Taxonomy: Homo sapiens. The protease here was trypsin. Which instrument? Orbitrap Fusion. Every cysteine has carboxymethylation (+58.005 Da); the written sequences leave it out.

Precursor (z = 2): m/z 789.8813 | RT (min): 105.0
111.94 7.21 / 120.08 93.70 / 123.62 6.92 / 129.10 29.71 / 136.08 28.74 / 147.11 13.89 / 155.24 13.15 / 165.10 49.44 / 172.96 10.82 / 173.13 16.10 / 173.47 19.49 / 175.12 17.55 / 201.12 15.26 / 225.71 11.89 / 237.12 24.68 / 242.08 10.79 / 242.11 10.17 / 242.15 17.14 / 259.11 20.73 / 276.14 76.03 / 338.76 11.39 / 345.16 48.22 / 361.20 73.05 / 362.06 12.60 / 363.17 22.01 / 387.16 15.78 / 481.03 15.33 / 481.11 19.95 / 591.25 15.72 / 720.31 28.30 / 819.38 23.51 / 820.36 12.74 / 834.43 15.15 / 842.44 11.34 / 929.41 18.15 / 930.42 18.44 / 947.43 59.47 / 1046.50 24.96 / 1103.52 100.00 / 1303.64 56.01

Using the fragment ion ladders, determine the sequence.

Charge 2+ and m/z 789.8813 put the neutral mass of the precursor at 1577.748 Da.

y-ion series, C-terminus onward, starting at 19.018 (water plus a proton):
y1 175.12: +156.10 = R
y2 361.20: +186.08 = W
y4 591.25: +230.05 = possibly D + D
y5 720.31: +129.06 = E
y6 819.38: +99.07 = V
y7 947.43: +128.05 = Q
y8 1046.50: +99.07 = V
y(n) 1303.64: +257.14 = maybe E + K, or R + T; order not shown
Intact peptide (MH+) less the final y ion: 275.12 = maybe F + Q, or K + M(+15.99); order not shown

b series (read from the N-terminus; start 1.007, a proton):
b2 276.14: +275.13 = maybe F + Q, or K + M(+15.99); order not shown
b3 363.17: +87.03 = S
b(n) 1103.52: +740.35 = unidentified residues
Whole peptide (MH+, less water) minus the last b ion: 457.22 = unidentified residues

Given the precursor mass, the b ion at 363.17 and the y ion at 1046.50 break bonds that are 170.09 apart: maybe A + V, or G + L/I; order not shown
Given the precursor mass, the b ion at 1103.52 and the y ion at 591.25 break bonds that are 115.01 apart: D
Given the precursor mass, the b ion at 1103.52 and the y ion at 361.20 break bonds that are 115.04 apart: D

Together the steps give [275.13]S[170.09]VQVEDDWR, with each open stretch written as its mass.

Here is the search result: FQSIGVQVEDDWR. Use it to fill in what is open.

275.13: FQ, 275.127 by calculation
170.09: IG, 170.106 by calculation
Total: 1577.747 Da calculated, 1577.748 Da from the precursor.

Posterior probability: 99%
Ions assigned: 120.08 immonium F, 173.13 internal SI-CO, 175.12 y_1, 201.12 internal SI, 259.11 b_2-NH3, 276.14 b_2, 345.16 b_3-H2O, 361.20 y_2, 363.17 b_3, 591.25 y_4, 720.31 y_5, 819.38 y_6, 842.44 b_8-NH3, 929.41 y_7-H2O, 930.42 y_7-NH3, 947.43 y_7, 1046.50 y_8, 1103.52 b_10, 1303.64 y_11